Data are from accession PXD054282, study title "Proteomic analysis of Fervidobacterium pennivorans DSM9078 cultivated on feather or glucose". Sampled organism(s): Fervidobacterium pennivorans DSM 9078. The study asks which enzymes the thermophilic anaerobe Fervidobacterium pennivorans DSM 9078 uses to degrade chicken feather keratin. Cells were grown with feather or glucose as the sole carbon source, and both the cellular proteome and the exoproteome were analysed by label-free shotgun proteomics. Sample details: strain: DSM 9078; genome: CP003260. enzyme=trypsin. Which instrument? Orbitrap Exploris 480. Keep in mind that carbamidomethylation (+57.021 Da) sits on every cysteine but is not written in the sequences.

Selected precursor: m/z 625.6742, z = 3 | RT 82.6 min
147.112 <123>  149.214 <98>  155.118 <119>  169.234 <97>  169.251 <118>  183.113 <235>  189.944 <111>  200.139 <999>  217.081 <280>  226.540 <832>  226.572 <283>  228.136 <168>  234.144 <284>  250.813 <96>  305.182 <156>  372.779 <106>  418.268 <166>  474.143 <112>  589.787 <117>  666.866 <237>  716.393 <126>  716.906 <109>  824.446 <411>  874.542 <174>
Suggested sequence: NLSEVSEEIKNTLLASK
ID confidence: 99%
Monoisotopic mass: 1873.9997 Da | Precursor error: +0.6 ppm | Intensity explained: 56% | From protein: PpiC domain-containing protein (Ferpe_0049, H9U9L8) | Order not shown by the fragments: N1-L2, S3-E4, S6-I9, K10-L13
Annotation:
ion	m/z
a2	200.139
y15^2	824.446
y2	234.144
int SE	217.081
y12^2	666.866
y8	874.542
b2	228.136
y4	418.268
y3	305.182
y13^2	716.393
y1	147.112